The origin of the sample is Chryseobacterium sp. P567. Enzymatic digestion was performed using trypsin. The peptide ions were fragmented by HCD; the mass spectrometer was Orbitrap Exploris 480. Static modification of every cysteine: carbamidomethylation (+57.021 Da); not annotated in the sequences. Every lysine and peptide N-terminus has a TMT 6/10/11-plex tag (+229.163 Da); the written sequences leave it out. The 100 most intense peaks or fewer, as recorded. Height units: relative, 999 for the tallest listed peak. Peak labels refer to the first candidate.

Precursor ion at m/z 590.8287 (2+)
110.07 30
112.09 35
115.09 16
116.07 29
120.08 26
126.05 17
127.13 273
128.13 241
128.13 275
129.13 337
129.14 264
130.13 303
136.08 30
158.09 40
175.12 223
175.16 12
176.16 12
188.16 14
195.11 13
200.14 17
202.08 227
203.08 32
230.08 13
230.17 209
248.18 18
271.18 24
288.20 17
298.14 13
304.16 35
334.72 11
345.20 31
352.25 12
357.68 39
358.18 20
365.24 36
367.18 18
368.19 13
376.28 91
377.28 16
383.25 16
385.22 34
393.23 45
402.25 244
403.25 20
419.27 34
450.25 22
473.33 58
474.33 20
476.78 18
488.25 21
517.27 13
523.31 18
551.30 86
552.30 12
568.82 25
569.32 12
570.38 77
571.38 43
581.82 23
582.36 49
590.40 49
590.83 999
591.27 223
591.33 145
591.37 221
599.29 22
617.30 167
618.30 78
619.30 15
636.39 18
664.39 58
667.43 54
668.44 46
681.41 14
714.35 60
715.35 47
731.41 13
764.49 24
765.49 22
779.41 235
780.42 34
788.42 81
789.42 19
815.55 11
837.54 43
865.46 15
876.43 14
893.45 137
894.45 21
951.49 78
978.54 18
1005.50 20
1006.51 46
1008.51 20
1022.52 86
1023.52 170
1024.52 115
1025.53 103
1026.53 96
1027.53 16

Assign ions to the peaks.
175.12 -> y1 +R, 288.20 -> y2 +L, 402.25 -> y3 +N, 731.41 -> y6 +TLD, 788.42 -> y7 +G, 393.23 -> b1 +Y, 450.25 -> b2 +G, 551.30 -> b3 +T, 664.39 -> b4 +L, 779.41 -> b5 +D, 893.45 -> b6 +N, 158.09 -> y1-NH3, 271.18 -> y2-NH3, 385.22 -> y3-NH3, 876.43 -> b6-NH3, 365.24 -> a1, 523.31 -> a3, 636.39 -> a4, 865.46 -> a6, 581.82 -> precursor-H2O++, 590.83 -> precursor++, 112.09 -> immonium R-NH3, 136.08 -> immonium Y, 230.17 -> whole tag, 127.13 -> reporter, 128.13 -> reporter, 128.13 -> reporter, 129.13 -> reporter, 129.14 -> reporter, 130.13 -> reporter, 403.25 -> y3 isotope, 552.30 -> b3 isotope, 591.33 -> precursor++ isotope, 780.42 -> b5 isotope, 789.42 -> y7 isotope

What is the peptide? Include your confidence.
YGTLDNLR
Estimated probability: 0.99
Apparently also in the isolation window: EEEPPPPPPPPK [z=3] - 376.28 -> y1, 473.33 -> y2, 488.25 -> b2, 570.38 -> y3, 617.30 -> b3, 667.43 -> y4, 714.35 -> b4, 764.49 -> y5